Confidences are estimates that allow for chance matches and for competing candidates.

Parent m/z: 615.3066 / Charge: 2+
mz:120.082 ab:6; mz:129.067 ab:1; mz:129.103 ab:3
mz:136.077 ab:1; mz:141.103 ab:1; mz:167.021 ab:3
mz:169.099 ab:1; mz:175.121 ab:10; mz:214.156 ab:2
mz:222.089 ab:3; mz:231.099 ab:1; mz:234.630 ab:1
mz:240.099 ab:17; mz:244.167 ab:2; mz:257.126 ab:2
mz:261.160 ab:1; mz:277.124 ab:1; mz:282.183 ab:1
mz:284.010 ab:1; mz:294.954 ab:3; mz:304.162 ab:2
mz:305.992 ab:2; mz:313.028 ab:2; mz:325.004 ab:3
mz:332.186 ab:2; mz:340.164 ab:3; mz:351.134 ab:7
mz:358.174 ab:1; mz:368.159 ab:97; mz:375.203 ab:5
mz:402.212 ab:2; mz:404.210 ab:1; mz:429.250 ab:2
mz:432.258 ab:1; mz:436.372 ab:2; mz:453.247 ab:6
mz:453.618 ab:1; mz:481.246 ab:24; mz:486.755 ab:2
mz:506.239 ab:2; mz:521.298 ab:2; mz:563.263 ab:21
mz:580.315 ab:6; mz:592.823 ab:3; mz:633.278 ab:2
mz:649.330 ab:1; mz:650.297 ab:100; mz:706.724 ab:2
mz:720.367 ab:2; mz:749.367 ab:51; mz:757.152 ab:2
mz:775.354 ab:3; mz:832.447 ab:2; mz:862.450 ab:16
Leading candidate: [-17.0265]-QQQLVSGMAER
Assignment confidence: 99%
Chemical formula: C50H84N16O18S
Calculated mass: 1228.5870 Da
Error: +9.4 ppm
Intensity explained: 86%
Species: Homo sapiens
Precursor neutral mass: 1228.599 Da
Order not fixed by the main ion series: Q1-Q2
Peak assignments:
* 175.121 = y1
* 222.089 = b2-18
* 240.099 = b2
* 257.126 = int. QQ
* 304.162 = y2
* 340.164 = a3
* 351.134 = b3-17
* 358.174 = y3-17
* 368.159 = b3
* 375.203 = y3
* 453.247 = a4
* 481.246 = b4
* 486.755 = y9-18(2+)
* 506.239 = y4
* 563.263 = y5
* 580.315 = b5
* 633.278 = y6-17
* 649.330 = b6-18
* 650.297 = y6
* 749.367 = y7
* 862.450 = y8

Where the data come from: Material from Homo sapiens was analysed. Cleavage enzyme: trypsin. Note that fragmentation was by HCD.